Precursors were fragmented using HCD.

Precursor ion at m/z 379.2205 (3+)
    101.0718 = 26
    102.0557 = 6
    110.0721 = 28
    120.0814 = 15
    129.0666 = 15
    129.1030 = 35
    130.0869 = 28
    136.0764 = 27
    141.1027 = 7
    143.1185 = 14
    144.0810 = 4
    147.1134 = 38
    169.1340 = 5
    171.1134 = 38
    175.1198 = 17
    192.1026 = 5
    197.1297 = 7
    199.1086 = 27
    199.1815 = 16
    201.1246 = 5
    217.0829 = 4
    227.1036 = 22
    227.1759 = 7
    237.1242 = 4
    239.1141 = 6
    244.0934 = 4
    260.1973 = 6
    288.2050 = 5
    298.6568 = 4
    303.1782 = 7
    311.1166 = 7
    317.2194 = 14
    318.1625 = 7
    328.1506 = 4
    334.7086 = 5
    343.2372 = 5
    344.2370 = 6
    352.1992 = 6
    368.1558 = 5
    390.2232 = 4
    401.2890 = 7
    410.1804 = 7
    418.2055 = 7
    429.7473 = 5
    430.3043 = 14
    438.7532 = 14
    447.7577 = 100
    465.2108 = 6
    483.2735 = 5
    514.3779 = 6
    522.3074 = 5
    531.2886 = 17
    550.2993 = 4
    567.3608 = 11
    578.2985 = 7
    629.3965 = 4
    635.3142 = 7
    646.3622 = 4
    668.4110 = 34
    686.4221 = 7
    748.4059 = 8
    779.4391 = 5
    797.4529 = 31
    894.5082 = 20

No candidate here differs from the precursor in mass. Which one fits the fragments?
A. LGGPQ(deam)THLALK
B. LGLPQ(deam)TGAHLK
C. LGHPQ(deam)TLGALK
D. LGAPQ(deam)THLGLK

Candidate D, LGAPQ(deam)THLGLK. b and y ions matched to peaks: 4 for A, 4 for B, 7 for C and 12 for D.

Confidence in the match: firm
Identified fragments:
int. GA-CO 101.0718
immonium H 110.0721
int. GA 129.0666
y1-H2O 129.1030
y1-NH3 130.0869
a2 143.1185
y1 147.1134
b2 171.1134
int. PQ(deam)-CO 199.1086
int. PQ(deam) 227.1036
int. TH 239.1141
y2 260.1973
y3 317.2194
int. PQ(deam)T 328.1506
y6^2 334.7086
int. THL 352.1992
int. Q(deam)TH 368.1558
y7-H2O^2 390.2232
y4 430.3043
y8-H2O^2 438.7532
y8^2 447.7577
int. PQ(deam)TH 465.2108
y9^2 483.2735
y5 567.3608
int. PQ(deam)THL 578.2985
int. PQ(deam)THLG 635.3142
y6 668.4110
y7-H2O 779.4391
y7 797.4529
y8 894.5082